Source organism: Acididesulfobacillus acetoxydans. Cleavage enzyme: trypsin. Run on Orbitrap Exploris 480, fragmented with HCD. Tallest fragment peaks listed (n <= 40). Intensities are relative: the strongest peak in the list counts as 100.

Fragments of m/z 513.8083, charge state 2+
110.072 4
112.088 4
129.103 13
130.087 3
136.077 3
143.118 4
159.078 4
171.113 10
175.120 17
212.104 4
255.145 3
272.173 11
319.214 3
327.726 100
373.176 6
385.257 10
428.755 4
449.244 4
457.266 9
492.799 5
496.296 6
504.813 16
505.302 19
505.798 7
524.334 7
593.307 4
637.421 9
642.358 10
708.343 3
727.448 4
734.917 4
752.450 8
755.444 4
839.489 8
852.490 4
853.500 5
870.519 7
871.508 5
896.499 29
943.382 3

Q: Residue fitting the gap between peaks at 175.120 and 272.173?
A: The gap comes to 97.053. The residue that fits is proline (P), residue mass 97.053.

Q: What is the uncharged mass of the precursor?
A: Neutral mass: 1025.602 Da; formula: (m/z − 1.00728) × 2.

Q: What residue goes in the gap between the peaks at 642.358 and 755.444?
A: Gap: 113.086 | Match: leucine or isoleucine (L/I) | Residue mass: 113.084

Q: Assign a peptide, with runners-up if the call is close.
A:
- LGSDLRLPR 0.99

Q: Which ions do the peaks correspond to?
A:
ion	m/z
y5++	327.726
y8-NH3	896.499
parent-NH3++	505.302
y1	175.120
y2	272.173
y3	385.257
b6	642.358
b2	171.113
y8++	457.266
y5-NH3	637.421
y6-NH3	752.450
y4-NH3	524.334
b4	373.176
b7	755.444
a2	143.118
Imm-R-NH3	112.088
a7	727.448
b8	852.490
y7++	428.755
y5-NH3++	319.214
y2-NH3	255.145

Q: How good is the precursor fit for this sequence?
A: Error +3.8 ppm vs. calculated m/z 513.8064.